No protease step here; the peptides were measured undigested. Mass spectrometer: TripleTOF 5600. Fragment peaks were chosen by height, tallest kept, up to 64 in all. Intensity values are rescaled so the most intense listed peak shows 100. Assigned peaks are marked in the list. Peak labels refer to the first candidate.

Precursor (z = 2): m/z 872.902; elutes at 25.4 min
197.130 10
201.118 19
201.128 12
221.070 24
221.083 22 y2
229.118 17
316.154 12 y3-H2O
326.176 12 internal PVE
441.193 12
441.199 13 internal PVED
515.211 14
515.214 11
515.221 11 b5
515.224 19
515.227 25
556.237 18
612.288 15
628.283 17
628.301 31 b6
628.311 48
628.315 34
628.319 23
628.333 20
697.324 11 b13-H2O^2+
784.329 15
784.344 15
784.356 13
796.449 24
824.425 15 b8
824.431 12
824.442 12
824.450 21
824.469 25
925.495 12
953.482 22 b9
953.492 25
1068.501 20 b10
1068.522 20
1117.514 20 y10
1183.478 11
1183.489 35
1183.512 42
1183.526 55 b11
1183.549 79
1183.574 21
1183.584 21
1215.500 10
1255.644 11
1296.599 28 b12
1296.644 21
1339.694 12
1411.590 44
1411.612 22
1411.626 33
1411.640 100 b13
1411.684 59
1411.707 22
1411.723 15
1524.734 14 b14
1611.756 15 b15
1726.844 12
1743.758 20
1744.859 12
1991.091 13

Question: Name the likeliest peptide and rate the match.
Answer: GRDGELPVEDDIDLSD (high, 99%)

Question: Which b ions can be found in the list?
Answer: b5, b6, b8, b9, b10, b11, b12, b13, b14 and b15.